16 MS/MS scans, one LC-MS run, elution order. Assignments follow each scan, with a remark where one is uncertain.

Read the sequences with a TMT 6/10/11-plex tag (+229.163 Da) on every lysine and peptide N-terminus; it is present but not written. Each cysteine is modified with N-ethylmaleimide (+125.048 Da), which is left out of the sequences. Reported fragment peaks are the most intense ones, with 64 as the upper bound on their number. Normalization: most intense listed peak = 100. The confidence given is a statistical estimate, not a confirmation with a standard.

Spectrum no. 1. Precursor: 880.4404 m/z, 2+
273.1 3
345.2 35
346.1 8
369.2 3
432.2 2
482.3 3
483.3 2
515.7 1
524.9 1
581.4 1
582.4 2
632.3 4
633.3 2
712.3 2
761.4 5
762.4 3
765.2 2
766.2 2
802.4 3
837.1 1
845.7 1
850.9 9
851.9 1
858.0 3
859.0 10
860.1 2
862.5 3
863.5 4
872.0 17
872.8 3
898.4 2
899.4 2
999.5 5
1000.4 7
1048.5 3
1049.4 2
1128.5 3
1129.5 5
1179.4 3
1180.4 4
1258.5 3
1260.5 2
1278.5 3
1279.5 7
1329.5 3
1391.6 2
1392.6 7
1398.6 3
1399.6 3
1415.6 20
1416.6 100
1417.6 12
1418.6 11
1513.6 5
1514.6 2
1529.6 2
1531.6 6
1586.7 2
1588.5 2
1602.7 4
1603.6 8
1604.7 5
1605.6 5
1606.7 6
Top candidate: N(deam)SAEETWMVIHGR
Confidence in the match: almost certain
Elemental formula: C73[13C]4H119N20[15N]O24S
Explained intensity: 26%
Backbone bonds with an ion: 9 of 12
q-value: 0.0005
Protein's organism: Mus musculus
Observed mass: 1758.866 Da
Peak identities: 345.2 (b1); 369.2 (y3); 432.2 (b2); 482.3 (y4); 632.3 (b4); 633.3 (b4 M+1); 761.4 (b5); 862.5 (b6); 999.5 (y8); 1048.5 (b7); 1049.4 (b7 M+1); 1128.5 (y9); 1179.4 (b8); 1278.5 (b9); 1391.6 (b10); 1398.6 (y12-NH3); 1399.6 (y12-NH3 M+1); 1415.6 (y12)

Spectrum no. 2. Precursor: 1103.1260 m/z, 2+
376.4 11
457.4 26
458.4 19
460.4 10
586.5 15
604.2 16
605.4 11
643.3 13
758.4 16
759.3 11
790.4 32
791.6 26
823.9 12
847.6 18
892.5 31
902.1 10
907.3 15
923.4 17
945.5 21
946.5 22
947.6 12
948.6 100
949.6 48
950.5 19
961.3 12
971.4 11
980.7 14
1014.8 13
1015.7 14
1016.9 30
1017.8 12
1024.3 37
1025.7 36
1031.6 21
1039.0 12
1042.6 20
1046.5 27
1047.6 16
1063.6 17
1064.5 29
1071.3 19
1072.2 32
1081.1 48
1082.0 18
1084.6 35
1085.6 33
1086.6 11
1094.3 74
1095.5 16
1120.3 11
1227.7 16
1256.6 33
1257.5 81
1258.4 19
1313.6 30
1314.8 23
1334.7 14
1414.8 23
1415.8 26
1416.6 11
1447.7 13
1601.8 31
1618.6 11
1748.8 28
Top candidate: NLFWTSYDTNKK at M+1
Confidence in the match: highly likely
Elemental formula: C94[13C]12H161N20[15N]3O27
Explained intensity: 29%
Backbone bonds with an ion: 8 of 11
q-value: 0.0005
Protein's organism: Mus musculus
Observed mass: 2204.237 Da (M+1 peak)
Peak identities: 376.4 (y1); 457.4 (b2); 586.5 (b3-H2O); 604.2 (b3); 790.4 (b4); 847.6 (y3); 948.6 (y4); 949.6 (y4 M+1); 1046.5 (y5-NH3); 1047.6 (y5-NH3 M+1); 1063.6 (y5); 1256.6 (b8); 1313.6 (y7); 1314.8 (y7 M+1); 1414.8 (y8)

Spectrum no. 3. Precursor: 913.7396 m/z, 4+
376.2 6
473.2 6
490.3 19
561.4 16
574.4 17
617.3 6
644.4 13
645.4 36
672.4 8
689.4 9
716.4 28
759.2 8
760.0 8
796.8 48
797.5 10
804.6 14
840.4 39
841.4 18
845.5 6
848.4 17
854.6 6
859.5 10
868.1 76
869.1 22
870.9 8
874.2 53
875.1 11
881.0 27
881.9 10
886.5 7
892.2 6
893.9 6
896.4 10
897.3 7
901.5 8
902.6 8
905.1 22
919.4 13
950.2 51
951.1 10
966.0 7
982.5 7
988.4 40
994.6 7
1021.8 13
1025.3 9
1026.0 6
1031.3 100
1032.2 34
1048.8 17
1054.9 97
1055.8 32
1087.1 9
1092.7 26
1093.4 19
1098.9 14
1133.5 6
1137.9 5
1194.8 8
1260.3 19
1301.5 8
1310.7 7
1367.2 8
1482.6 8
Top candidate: KVEEANKAEEN(deam)GSEALMTLDDQANK
Confidence in the match: more likely than not
Alternative assignments: KVEEAN(deam)KAEENGSEALMTLDDQANK - less likely
Protein's organism: Mus musculus
Observed mass: 3650.929 Da
Peak identities, assuming the first: 376.2 (y1); 490.3 (y2); 561.4 (y3); 672.4 (y4-NH3); 689.4 (y4); 796.8 (b16³⁺); 797.5 (b3-H2O); 804.6 (y5); 840.4 (b17³⁺); 901.5 (y6-H2O); 902.6 (y6-NH3); 919.4 (y6); 950.2 (b20³⁺); 966.0 (b11²⁺); 994.6 (b12²⁺); 1031.3 (b22³⁺); 1054.9 (b23³⁺); 1133.5 (y8); 1194.8 (b16²⁺); 1260.3 (b17²⁺); 1367.2 (b19²⁺); 1482.6 (b21²⁺)

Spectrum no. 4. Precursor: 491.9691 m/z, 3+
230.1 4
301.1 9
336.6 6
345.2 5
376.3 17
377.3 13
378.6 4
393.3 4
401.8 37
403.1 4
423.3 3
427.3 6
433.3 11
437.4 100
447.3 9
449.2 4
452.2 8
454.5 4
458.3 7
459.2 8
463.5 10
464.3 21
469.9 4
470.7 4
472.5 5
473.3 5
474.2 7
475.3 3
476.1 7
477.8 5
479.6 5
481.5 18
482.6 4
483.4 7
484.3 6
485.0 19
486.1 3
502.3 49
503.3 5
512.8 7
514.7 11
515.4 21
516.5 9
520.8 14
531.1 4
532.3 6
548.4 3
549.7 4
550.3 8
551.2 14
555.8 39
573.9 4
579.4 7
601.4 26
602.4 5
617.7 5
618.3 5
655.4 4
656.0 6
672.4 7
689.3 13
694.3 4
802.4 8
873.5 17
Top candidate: none found
Observed mass: 1472.885 Da

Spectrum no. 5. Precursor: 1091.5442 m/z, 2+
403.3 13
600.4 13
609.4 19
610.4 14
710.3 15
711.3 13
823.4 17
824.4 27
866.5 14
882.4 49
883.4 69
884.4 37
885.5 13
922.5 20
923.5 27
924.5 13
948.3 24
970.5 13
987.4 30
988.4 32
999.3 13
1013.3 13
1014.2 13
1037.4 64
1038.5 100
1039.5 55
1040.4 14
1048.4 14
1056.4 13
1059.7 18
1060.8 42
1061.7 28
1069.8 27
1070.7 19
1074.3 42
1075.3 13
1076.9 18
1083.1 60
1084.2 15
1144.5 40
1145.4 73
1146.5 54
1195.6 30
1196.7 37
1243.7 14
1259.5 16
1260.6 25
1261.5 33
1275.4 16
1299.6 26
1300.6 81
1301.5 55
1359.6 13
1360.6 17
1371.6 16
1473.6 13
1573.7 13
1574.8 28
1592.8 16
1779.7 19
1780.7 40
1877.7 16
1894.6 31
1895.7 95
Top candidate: SYETLVDFDN(deam)HLDDIR
Confidence in the match: more likely than not
Alternative assignments: SYETLVDFDNHLDDIR at M+1 - less likely
Observed mass: 2181.074 Da
Peak identities, assuming the first: 403.3 (y3); 609.4 (b3); 710.3 (b4); 823.4 (b5); 866.5 (y7-NH3); 883.4 (y7); 884.4 (y7 M+1); 922.5 (b6); 1037.4 (b7); 1145.4 (y9); 1146.5 (y9 M+1); 1260.6 (y10); 1299.6 (b9); 1359.6 (y11); 1573.7 (y13); 1779.7 (b13); 1877.7 (b14-NH3); 1894.6 (b14)

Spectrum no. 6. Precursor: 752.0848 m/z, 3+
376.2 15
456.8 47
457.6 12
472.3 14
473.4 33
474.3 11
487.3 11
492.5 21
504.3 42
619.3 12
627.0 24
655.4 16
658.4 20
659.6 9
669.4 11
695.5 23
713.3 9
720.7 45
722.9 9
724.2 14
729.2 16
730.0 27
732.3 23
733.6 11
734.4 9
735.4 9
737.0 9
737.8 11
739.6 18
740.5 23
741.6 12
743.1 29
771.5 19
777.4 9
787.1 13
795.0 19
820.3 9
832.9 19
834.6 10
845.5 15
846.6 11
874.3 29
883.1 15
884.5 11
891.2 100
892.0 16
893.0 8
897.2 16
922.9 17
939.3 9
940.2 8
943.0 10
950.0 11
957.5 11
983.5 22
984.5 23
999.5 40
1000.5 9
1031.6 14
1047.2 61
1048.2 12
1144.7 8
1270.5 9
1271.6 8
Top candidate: SGSASPAPGDTLPWNLPK at M+1
Confidence in the match: more likely than not
Observed mass: 2253.233 Da (M+1 peak)
Peak identities: 376.2 (y1); 473.4 (y2); 474.3 (y2 M+1); 492.5 (y6²⁺); 504.3 (a4); 619.3 (b5); 777.4 (b14²⁺); 834.6 (b15²⁺); 884.5 (b8); 891.2 (b16²⁺); 897.2 (y15²⁺); 983.5 (y6)

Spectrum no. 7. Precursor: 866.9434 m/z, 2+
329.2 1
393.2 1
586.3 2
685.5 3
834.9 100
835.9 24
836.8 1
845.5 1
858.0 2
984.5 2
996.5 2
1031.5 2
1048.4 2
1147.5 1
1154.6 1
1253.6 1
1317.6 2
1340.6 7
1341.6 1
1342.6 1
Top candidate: WGLVCAGLADM(ox)AR
Confidence in the match: highly likely
Elemental formula: C73[13C]4H122N19[15N]O21S2
Explained intensity: 11%
Backbone bonds with an ion: 5 of 12
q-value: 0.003
Protein's organism: Mus musculus
Observed mass: 1731.872 Da
Peak identities: 393.2 (y3); 586.3 (b3); 685.5 (b4); 984.5 (b6); 1154.6 (b8); 1340.6 (b10); 1341.6 (b10 M+1)

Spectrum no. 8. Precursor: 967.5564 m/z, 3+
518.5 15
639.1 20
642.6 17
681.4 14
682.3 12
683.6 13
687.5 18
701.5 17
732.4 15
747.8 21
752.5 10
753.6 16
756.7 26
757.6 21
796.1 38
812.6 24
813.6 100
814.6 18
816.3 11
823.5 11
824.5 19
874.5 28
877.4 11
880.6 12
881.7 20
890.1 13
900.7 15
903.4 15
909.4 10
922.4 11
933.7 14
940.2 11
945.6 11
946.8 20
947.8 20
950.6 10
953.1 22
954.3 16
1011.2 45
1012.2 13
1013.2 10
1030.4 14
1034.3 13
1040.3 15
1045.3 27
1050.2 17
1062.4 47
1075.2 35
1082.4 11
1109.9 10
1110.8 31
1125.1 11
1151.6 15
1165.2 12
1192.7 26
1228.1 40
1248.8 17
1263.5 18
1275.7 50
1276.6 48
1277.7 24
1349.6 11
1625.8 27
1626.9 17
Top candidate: HFVTISSPLATQ(deam)IPQAVGAAYAAK
Confidence in the match: about even
Alternative assignments: HFVTISSPLATQIPQ(deam)AVGAAYAAK - less likely
Observed mass: 2899.647 Da
Peak identities, assuming the first: 518.5 (y3); 681.4 (y4); 752.5 (y5); 813.6 (b13²⁺); 823.5 (y6); 880.6 (y7); 950.6 (y17²⁺); 1011.2 (b17²⁺); 1075.2 (b19²⁺); 1110.8 (b20²⁺); 1228.1 (b22²⁺); 1263.5 (b23²⁺); 1275.7 (y11); 1276.6 (y11 M+1); 1625.8 (b13); 1626.9 (b13 M+1)

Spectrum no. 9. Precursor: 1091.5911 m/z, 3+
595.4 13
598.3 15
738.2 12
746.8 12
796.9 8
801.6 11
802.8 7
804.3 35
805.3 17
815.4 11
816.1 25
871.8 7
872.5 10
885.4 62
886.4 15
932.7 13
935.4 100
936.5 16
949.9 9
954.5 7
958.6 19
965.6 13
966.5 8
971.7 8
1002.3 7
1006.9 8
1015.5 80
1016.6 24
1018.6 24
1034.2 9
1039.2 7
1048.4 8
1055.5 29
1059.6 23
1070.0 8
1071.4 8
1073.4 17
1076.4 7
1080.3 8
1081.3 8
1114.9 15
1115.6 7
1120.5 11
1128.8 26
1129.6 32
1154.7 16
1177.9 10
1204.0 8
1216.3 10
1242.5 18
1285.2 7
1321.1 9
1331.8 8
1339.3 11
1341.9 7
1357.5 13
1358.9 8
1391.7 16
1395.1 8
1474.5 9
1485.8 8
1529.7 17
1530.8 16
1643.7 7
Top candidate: HLDRVDSILLTHIGDDN(deam)LPGINSMLQR
Confidence in the match: less likely
Alternative assignments: HLDRVDSILLTHIGDDNLPGINSMLQR at M+1 - less likely; HLDRVDSILLTHIGDDNLPGIN(deam)SMLQR - less likely
Protein's organism: Mus musculus
Observed mass: 3271.751 Da
Peak identities, assuming the first: 595.4 (b3); 815.4 (b12²⁺); 872.5 (b13²⁺); 932.7 (y17-H2O²⁺); 965.6 (b6); 966.5 (b6 M+1); 1015.5 (y9); 1016.6 (y9 M+1); 1073.4 (b17²⁺); 1128.8 (y10); 1129.6 (b18²⁺); 1154.7 (y21²⁺); 1358.9 (y12); 1485.8 (b25²⁺); 1643.7 (y15)

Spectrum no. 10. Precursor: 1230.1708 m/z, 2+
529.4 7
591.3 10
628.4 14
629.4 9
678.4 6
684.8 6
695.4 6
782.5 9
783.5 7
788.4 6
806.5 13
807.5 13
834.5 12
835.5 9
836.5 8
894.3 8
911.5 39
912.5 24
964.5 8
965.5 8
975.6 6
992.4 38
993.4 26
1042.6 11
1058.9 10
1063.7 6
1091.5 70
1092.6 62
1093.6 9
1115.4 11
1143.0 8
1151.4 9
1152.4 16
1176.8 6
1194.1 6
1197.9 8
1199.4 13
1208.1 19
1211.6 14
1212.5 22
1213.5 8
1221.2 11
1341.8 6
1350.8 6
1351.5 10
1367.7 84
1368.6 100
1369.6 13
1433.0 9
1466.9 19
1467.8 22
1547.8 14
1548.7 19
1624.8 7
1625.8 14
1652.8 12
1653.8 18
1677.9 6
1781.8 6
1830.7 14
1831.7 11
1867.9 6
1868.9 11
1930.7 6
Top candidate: ITFSQWVPLMDESYRK at M+1
Confidence in the match: almost certain
Elemental formula: C108[13C]8H178N24[15N]2O30S
Explained intensity: 40%
Backbone bonds with an ion: 7 of 15
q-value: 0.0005
Protein's organism: Mus musculus
Observed mass: 2458.327 Da (M+1 peak)
Peak identities: 591.3 (b3); 684.8 (y9²⁺); 695.4 (y3); 782.5 (y4); 788.4 (b5-H2O); 806.5 (b5); 894.3 (y5-NH3); 911.5 (y5); 912.5 (y5 M+1); 964.5 (a6); 975.6 (b6-NH3); 992.4 (b6); 993.4 (b6 M+1); 1091.5 (b7); 1350.8 (y9-NH3); 1367.7 (y9); 1466.9 (y10); 1547.8 (b11); 1652.8 (y11); 1867.9 (y13)

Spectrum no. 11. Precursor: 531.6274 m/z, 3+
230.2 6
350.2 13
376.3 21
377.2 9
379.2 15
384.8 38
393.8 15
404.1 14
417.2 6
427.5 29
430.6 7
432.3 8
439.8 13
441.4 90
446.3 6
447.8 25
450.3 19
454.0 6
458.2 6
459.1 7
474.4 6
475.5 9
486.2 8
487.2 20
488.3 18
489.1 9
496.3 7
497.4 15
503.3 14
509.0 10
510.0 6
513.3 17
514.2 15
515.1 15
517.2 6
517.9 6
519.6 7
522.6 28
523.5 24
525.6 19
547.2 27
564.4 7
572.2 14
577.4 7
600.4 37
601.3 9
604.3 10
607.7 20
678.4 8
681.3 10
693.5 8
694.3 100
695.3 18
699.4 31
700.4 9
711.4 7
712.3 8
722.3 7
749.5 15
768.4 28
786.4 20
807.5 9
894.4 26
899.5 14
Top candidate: QEIVSLFN(-nh3)AFGR
Confidence in the match: more likely than not
Observed mass: 1591.860 Da
Peak identities: 379.2 (y3); 404.1 (y7²⁺); 432.3 (y4-H2O); 441.4 (b6-H2O²⁺); 447.8 (y8²⁺); 450.3 (y4); 487.2 (b2); 497.4 (y9²⁺); 547.2 (y5); 600.4 (b3); 601.3 (b3 M+1); 694.3 (y6); 695.3 (y6 M+1); 699.4 (b4); 700.4 (b4 M+1); 768.4 (b5-H2O); 786.4 (b5); 807.5 (y7); 894.4 (y8); 899.5 (b6)

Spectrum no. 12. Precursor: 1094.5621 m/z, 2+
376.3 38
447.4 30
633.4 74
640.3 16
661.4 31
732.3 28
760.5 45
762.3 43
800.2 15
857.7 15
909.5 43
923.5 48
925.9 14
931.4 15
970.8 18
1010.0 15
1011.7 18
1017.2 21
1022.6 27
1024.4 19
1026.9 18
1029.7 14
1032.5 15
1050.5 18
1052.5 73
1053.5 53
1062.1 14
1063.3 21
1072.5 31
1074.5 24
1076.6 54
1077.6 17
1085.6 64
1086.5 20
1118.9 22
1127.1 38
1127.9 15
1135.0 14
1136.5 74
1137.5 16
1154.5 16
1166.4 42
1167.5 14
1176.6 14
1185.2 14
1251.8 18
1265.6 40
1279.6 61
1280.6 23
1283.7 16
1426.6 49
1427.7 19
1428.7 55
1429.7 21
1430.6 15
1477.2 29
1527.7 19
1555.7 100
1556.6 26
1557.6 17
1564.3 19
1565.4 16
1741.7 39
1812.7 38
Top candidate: YD(-h2o)GNVYENLFEWAK
Confidence in the match: highly likely
Elemental formula: C98[13C]8H148N20[15N]2O28
Explained intensity: 66%
Backbone bonds with an ion: 10 of 13
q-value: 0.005
Observed mass: 2187.110 Da
Peak identities: 376.3 (y1); 447.4 (y2); 633.4 (y3); 661.4 (b4); 732.3 (a5); 760.5 (b5); 762.3 (y4); 909.5 (y5); 923.5 (b6); 1022.6 (y6); 1024.4 (a7); 1052.5 (b7); 1053.5 (b7 M+1); 1085.6 (precursor-H2O²⁺); 1136.5 (y7); 1137.5 (y7 M+1); 1166.4 (b8); 1167.5 (b8 M+1); 1265.6 (y8); 1279.6 (b9); 1280.6 (b9 M+1); 1426.6 (b10); 1427.7 (b10 M+1); 1428.7 (y9); 1429.7 (y9 M+1); 1527.7 (y10); 1555.7 (b11); 1556.6 (b11 M+1); 1741.7 (b12); 1812.7 (b13)

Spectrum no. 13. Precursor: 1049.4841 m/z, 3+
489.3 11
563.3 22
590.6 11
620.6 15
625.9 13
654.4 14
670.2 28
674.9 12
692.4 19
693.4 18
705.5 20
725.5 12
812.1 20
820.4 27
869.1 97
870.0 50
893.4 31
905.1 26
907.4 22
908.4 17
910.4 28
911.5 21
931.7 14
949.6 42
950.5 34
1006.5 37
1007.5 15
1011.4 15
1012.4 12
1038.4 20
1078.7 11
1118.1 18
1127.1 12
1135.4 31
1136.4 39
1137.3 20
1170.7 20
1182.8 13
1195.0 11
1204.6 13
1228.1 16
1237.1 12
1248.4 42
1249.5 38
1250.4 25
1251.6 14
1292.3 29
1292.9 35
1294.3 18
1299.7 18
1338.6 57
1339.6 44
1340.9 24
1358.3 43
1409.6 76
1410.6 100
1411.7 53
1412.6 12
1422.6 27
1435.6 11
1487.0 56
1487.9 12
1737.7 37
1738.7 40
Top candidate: YFNAGQTCVAPDYILCSQ(deam)EMQER
Confidence in the match: less likely
Alternative assignments: YFNAGQ(deam)TCVAPDYILCSQEMQER - less likely
Observed mass: 3145.430 Da
Peak identities, assuming the first: 563.3 (y4); 654.4 (b3); 692.4 (y5); 705.5 (b10²⁺); 869.1 (y13²⁺); 893.4 (b13²⁺ or b6-NH3); 905.1 (y14²⁺); 910.4 (b6); 949.6 (b14²⁺); 1006.5 (b15²⁺); 1011.4 (b7); 1012.4 (b7 M+1); 1136.4 (y8); 1137.3 (y8 M+1); 1182.8 (y18²⁺); 1228.1 (b18²⁺); 1249.5 (y9); 1250.4 (y9 M+1); 1292.9 (b19²⁺); 1338.6 (b9); 1339.6 (b9 M+1); 1358.3 (b20²⁺); 1409.6 (b10); 1422.6 (b21²⁺); 1487.0 (b22²⁺); 1737.7 (y13); 1738.7 (y13 M+1)

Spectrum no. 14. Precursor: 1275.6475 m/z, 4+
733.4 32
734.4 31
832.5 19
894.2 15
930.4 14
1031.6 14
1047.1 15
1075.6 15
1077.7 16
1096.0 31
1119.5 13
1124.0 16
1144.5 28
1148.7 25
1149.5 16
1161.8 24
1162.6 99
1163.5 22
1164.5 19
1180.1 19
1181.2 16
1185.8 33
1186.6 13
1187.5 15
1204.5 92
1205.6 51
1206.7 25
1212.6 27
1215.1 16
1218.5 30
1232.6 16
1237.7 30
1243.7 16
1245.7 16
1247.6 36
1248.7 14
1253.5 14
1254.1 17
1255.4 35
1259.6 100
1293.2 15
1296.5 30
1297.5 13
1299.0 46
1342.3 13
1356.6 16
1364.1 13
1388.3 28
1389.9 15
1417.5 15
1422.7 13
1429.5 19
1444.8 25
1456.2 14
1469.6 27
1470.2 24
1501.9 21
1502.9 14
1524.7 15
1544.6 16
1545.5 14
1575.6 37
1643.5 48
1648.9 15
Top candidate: LLNYVNEEPQDANGYFNLGMLAMDDKKDSEAESWM(ox)K at M+1
Confidence in the match: more likely than not
Observed mass: 5098.561 Da (M+1 peak)
Peak identities: 733.4 (b4); 832.5 (b5); 1075.6 (b7); 1124.0 (y23³⁺); 1162.6 (b18²⁺); 1185.8 (y25³⁺); 1187.5 (b8-NH3); 1204.5 (b8); 1205.6 (b8 M+1); 1212.6 (y8); 1237.7 (y15²⁺); 1247.6 (b20-H2O²⁺); 1296.5 (b28³⁺); 1299.0 (y28³⁺); 1388.3 (y18²⁺); 1444.8 (y19²⁺); 1456.2 (y32³⁺); 1501.9 (y20²⁺); 1544.6 (b11); 1545.5 (b11 M+1); 1575.6 (y21²⁺)

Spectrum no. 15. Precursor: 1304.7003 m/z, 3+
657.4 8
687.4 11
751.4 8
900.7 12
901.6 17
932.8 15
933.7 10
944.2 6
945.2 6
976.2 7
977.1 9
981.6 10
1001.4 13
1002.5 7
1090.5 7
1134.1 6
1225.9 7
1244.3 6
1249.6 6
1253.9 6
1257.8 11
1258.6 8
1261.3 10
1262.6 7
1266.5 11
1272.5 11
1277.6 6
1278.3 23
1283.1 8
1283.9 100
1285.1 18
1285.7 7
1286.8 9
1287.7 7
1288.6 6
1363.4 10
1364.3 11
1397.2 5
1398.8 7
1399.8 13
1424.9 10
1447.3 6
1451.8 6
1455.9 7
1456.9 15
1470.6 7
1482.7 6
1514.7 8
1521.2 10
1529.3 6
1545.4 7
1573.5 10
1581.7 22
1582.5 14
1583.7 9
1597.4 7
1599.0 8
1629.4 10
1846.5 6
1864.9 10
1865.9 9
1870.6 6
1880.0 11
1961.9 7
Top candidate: SNLLTQDN(deam)GILTFSNLSPGQYYFKPM(ox)MK
Confidence in the match: less likely
Alternative assignments: SNLLTQDN(deam)GILTFSNLSPGQYYFKPMM(ox)K - less likely; SNLLTQDNGILTFSNLSPGQYYFKPMM(ox)K at M+1 - less likely
Observed mass: 3911.079 Da
Peak identities, assuming the first: 657.4 (b4); 751.4 (y4); 932.8 (y20³⁺ or y11²⁺); 981.6 (b16²⁺); 1001.4 (b7); 1002.5 (b7 M+1); 1090.5 (y5-H2O); 1258.6 (a10); 1286.8 (b10); 1287.7 (b10 M+1); 1398.8 (y20²⁺); 1399.8 (b11); 1447.3 (y21-H2O²⁺); 1482.7 (b12-H2O); 1581.7 (y8); 1961.9 (b16)

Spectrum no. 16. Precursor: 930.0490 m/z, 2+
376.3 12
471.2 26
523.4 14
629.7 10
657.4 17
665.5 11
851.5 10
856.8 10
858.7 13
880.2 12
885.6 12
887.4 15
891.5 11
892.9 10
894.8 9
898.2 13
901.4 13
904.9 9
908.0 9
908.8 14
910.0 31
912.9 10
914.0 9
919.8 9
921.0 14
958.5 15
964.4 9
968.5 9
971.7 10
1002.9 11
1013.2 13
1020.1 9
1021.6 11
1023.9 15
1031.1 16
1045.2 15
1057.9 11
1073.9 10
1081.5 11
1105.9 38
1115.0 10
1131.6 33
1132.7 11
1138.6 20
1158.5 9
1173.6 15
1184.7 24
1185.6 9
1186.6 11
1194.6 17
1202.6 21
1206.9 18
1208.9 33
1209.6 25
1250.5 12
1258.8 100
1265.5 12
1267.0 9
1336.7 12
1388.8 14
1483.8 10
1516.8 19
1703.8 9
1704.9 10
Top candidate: IQWAEE(-h2o)LIAAFK
Confidence in the match: more likely than not
Alternative assignments: IQWAE(-h2o)ELIAAFK - less likely
Observed mass: 1858.083 Da
Peak identities, assuming the first: 376.3 (y1); 471.2 (b2); 523.4 (y2); 657.4 (b3); 665.5 (y4); 891.5 (y6); 921.0 (precursor-H2O²⁺); 968.5 (b6); 1081.5 (b7); 1131.6 (y8); 1132.7 (y8 M+1); 1194.6 (b8); 1202.6 (y9); 1265.5 (b9); 1336.7 (b10); 1388.8 (y10); 1483.8 (b11); 1516.8 (y11)

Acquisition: The sample material stems from Mus musculus. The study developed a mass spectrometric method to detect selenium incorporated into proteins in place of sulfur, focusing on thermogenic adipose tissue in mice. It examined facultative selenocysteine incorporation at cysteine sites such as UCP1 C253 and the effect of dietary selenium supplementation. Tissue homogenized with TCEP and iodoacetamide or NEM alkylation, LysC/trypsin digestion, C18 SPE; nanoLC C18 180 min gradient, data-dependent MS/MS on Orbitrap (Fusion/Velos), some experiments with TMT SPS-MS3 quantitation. The protease used was trypsin. Instrument: LTQ Orbitrap Velos (fragmentation by CID). Fragment tolerance: 0.5 m/z.